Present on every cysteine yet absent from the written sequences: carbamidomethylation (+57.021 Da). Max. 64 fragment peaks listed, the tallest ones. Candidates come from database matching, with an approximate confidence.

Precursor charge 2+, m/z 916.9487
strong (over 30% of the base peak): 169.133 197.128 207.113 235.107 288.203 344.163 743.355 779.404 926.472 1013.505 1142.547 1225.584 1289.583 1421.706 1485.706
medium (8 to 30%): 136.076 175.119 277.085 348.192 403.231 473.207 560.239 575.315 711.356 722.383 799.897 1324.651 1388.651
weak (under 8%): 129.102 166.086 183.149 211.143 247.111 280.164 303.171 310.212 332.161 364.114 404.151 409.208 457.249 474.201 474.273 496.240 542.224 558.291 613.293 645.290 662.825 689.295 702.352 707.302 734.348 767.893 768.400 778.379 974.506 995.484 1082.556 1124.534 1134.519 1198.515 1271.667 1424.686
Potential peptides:
1) AYLPVM[+15.9949]ESFGFTADLR [0.99]
Modifications: oxidation on M6 | Chemical formula: C84H125N19O25S | Calculated mass: 1831.8815 Da | Share of listed intensity explained: 92% | Bonds covered: 13 of 15 | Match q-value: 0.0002 | Precursor neutral mass: 1831.883 Da | Stretches of unproven order: A1-Y2, T12-A13
Peak assignments: {"Imm-Y": 136.08, "PV-CO internal": 169.13, "y1": 175.12, "LP-CO internal": 183.15, "PV internal": 197.13, "a2": 207.11, "LP internal": 211.14, "b2": 235.11, "VM[+15.9949] internal": 247.11, "M[+15.9949]E internal": 277.09, "y2": 288.20, "LPV internal": 310.21, "PVM[+15.9949] internal": 344.16, "b3": 348.19, "M[+15.9949]ES internal": 364.11, "y3": 403.23, "LPVM[+15.9949] internal": 457.25, "PVM[+15.9949]E internal": 473.21, "y5-NH3": 558.29, "PVM[+15.9949]ES internal": 560.24, "y5": 575.32, "y11-CH4SO^2": 613.29, "y11^2": 645.29, "PVM[+15.9949]ESF internal": 707.30, "y13-CH4SO^2": 711.36, "y6": 722.38, "y13-H2O^2": 734.35, "y13^2": 743.36, "y14-CH4SO^2": 767.89, "y14-CH4SO^2 isotope": 768.40, "y7": 779.40, "y14^2": 799.90, "y8": 926.47, "y9": 1013.51, "y10-H2O": 1124.53, "y10": 1142.55, "y11-CH4SO": 1225.58, "y11": 1289.58, "y12-CH4SO": 1324.65, "y12": 1388.65, "y13-CH4SO": 1421.71, "y13": 1485.71}

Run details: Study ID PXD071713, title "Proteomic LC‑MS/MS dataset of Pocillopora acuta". The sample derives from Pocillopora acuta. Proteins were proteolysed with trypsin. Fragmentation: HCD; instrument: Q Exactive HF.